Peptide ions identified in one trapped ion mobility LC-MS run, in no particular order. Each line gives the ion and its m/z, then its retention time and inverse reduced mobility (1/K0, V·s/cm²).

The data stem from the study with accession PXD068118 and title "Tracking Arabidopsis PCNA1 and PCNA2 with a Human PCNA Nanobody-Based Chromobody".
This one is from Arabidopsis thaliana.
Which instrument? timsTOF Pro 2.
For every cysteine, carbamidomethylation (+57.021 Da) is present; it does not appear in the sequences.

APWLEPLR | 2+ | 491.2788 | 50.4 min | 0.814
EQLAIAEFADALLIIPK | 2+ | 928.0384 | 80.9 min | 1.170
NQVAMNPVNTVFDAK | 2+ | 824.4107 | 52.6 min | 1.056
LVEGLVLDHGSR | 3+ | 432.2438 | 32.6 min | 0.792
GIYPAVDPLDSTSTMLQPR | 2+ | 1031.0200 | 67.1 min | 1.205
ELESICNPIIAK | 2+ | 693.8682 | 44.9 min | 0.949
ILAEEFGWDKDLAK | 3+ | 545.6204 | 53.6 min | 0.829
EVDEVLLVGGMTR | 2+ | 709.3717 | 56.0 min | 0.975
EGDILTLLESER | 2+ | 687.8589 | 69.7 min | 0.970
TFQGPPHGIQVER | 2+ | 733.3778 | 24.8 min | 0.995
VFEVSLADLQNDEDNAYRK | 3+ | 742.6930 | 56.2 min | 0.894
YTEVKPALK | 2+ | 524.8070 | 15.3 min | 0.877
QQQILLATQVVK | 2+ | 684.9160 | 46.6 min | 0.985
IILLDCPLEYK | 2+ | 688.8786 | 63.5 min | 0.991
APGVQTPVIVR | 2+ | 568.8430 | 33.2 min | 0.879
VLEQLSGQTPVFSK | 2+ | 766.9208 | 44.3 min | 1.018
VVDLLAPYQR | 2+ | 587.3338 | 50.0 min | 0.904
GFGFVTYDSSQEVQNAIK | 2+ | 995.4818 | 58.2 min | 1.184
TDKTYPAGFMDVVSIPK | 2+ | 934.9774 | 62.1 min | 1.106
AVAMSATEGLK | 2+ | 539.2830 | 22.8 min | 0.874
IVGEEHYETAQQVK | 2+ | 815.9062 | 14.7 min | 1.063